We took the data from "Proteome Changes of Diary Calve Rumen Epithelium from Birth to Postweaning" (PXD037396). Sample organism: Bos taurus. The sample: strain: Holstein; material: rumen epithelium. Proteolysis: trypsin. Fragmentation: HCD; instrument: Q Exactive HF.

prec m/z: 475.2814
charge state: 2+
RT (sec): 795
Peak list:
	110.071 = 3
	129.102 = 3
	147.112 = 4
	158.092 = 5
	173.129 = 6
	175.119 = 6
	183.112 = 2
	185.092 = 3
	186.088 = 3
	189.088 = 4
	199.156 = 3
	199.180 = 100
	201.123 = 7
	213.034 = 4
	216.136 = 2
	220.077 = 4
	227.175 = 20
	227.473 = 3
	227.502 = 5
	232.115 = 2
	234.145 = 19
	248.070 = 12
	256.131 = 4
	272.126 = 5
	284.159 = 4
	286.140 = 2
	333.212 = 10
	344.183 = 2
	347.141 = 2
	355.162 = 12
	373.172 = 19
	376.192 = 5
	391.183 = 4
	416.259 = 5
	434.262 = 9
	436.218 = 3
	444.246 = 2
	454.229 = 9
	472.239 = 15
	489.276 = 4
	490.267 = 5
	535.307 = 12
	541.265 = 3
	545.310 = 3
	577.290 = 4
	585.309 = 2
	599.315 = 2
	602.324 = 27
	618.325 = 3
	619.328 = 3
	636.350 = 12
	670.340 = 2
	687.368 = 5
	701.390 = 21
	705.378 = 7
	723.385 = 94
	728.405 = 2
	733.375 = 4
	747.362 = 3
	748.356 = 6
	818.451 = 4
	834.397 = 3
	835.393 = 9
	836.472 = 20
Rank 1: IISTTTVSK
Confidence: 99%
Modified residues: none
Elemental formula: C41H76N10O15
Error: -1.0 ppm
Bond coverage: 8 of 8
Protein: KRT4 protein (KRT4, A4IFP2)
Position in protein: 537-545
Precursor neutral mass: 948.548 Da
Order taken from the database: none
Fragment assignments: 129.10 [y1-18], 147.11 [y1], 173.13 [internal IS-28], 183.11 [internal IS-18], 189.09 [internal ST], 199.18 [a2], 201.12 [internal IS], 216.14 [y2-18], 227.18 [b2], 234.15 [y2], 333.21 [y3], 391.18 [internal STTT], 434.26 [y4], 535.31 [y5], 619.33 [y6-17], 636.35 [y6], 705.38 [y7-18], 723.39 [y7], 818.45 [y8-18], 836.47 [y8]
Likely interfering peptide: SC[Carbamidomethyl]VGEGLAR/2 at m/z 474.73, with 175.12 [y1], 248.07 [b2], 347.14 [b3], 416.26 [y4], 602.32 [y6], 701.39 [y7]